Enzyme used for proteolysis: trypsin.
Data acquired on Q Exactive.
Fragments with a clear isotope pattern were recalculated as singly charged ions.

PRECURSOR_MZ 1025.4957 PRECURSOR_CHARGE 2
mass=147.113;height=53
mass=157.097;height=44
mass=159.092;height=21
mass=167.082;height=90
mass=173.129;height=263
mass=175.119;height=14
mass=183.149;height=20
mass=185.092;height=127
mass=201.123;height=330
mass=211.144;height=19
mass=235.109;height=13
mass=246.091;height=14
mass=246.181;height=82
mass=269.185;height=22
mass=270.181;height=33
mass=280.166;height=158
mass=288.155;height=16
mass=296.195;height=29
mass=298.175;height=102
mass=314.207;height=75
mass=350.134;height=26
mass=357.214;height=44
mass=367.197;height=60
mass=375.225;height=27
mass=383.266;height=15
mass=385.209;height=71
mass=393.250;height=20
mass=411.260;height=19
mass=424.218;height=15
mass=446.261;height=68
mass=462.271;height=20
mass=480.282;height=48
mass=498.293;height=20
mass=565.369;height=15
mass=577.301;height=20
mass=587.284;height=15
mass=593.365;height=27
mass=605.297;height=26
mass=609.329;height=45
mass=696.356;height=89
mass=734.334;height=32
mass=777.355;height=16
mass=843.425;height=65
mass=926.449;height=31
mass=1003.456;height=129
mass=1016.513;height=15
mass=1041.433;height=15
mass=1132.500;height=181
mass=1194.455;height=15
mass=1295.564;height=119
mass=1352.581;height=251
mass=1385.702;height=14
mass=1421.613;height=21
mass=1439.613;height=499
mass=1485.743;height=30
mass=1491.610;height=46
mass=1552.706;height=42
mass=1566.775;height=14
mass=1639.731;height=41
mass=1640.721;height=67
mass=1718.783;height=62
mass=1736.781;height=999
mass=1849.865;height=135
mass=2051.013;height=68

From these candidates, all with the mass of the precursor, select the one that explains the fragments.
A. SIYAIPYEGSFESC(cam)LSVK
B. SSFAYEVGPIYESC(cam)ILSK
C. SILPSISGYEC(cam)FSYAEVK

C, which is SILPSISGYEC(cam)FSYAEVK. How many b and y ions does each candidate match? 4 for A, 1 for B and 20 for C.

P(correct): 99%
Peak labels: y1 at 147.113, internal PS-CO at 157.097, internal PS-H2O at 167.082, a2 at 173.129, internal LP-CO at 183.149, internal PS at 185.092, b2 at 201.123, internal LP at 211.144, internal FS at 235.109, y2 at 246.181, internal LPS-H2O at 280.166, internal SIS at 288.155, b3-H2O at 296.195, internal LPS at 298.175, b3 at 314.207, internal GYE at 350.134, y3-H2O at 357.214, y3 at 375.225, a4 at 383.266, internal PSIS at 385.209, b4-H2O at 393.250, b4 at 411.260, y4 at 446.261, b5-H2O at 480.282, b5 at 498.293, b6-H2O at 593.365, internal PSISGY at 605.297, y5 at 609.329, y6 at 696.356, y7 at 843.425, y8 at 1003.456, y9 at 1132.500, y10 at 1295.564, y11 at 1352.581, y12-H2O at 1421.613, y12 at 1439.613, y13 at 1552.706, y14 at 1639.731, y14 13C at 1640.721, y15-H2O at 1718.783, y15 at 1736.781, y16 at 1849.865